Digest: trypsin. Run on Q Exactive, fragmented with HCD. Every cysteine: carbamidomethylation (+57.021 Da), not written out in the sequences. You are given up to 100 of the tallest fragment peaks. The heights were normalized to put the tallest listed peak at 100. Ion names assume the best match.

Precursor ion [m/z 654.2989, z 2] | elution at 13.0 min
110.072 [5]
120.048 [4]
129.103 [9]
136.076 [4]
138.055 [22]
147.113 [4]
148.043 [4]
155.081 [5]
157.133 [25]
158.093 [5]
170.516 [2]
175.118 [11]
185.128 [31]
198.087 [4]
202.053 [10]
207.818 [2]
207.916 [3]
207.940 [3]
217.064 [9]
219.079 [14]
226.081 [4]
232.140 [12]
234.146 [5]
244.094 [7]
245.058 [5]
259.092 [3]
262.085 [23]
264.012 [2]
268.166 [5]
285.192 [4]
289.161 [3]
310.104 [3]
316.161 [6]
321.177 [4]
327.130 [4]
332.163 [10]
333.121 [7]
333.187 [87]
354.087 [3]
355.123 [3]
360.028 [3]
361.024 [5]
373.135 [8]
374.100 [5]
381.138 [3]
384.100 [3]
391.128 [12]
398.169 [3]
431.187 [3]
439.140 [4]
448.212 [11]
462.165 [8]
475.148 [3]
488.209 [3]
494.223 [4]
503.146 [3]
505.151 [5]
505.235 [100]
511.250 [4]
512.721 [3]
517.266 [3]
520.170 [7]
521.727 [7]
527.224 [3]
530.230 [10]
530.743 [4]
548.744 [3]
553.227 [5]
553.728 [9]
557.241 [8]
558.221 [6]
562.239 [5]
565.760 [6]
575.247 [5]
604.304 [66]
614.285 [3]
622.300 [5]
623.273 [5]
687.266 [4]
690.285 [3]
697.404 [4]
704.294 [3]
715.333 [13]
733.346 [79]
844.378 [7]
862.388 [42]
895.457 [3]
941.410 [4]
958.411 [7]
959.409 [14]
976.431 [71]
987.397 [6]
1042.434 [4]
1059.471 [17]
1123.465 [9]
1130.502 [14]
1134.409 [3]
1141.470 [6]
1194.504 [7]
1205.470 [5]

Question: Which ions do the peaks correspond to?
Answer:
| m/z | ion |
|---|---|
| 175.118 | y(1)+ |
| 232.140 | y(2)+ |
| 333.187 | y(3)+ |
| 448.212 | y(4)+ |
| 505.235 | y(5)+ |
| 604.304 | y(6)+ |
| 733.346 | y(7)+ |
| 862.388 | y(8)+ |
| 976.431 | y(9)+ |
| 1123.465 | y(10)+ |
| 562.239 | y(10)++ |
| 1194.504 | y(11)+ |
| 185.128 | b(2)+ |
| 332.163 | b(3)+ |
| 575.247 | b(5)+ |
| 704.294 | b(6)+ |
| 158.093 | y(1)-NH3+ |
| 316.161 | y(3)-NH3+ |
| 431.187 | y(4)-NH3+ |
| 488.209 | y(5)-NH3+ |
| 715.333 | y(7)-H2O+ |
| 844.378 | y(8)-H2O+ |
| 959.409 | y(9)-NH3+ |
| 1059.471 | y(10)-CH4SO+ |
| 553.227 | y(10)-H2O++ |
| 553.728 | y(10)-NH3++ |
| 1130.502 | y(11)-CH4SO+ |
| 268.166 | b(3)-CH4SO+ |
| 511.250 | b(5)-CH4SO+ |
| 557.241 | b(5)-H2O+ |
| 558.221 | b(5)-NH3+ |
| 687.266 | b(6)-NH3+ |
| 157.133 | a(2)+ |
| 622.300 | precursor-CH4SO++ |
| 219.079 | int. AM(+15.99) |
| 226.081 | int. NE-H2O |
| 244.094 | int. NE |
| 259.092 | int. EE |
| 262.085 | int. M(+15.99)N |
| 333.121 | int. AM(+15.99)N |
| 355.123 | int. NEE-H2O |
| 373.135 | int. NEE |
| 391.128 | int. M(+15.99)NE |
| 462.165 | int. AM(+15.99)NE |
| 520.170 | int. M(+15.99)NEE |

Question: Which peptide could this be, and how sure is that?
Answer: IAM(+15.99)NEEVGDTGR (prob. 99%)

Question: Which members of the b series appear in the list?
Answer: b2, b3, b5 and b6.

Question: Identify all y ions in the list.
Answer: y1, y2, y3, y4, y5, y6, y7, y8, y9, y10 and y11.

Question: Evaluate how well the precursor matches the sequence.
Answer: The theoretical value, m/z 654.2984, yields a relative error of +0.7 ppm.

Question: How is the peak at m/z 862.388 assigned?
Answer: You are looking at y(8)+ at m/z 862.388, which corresponds to the last 8 residues (EEVGDTGR), charge 1+.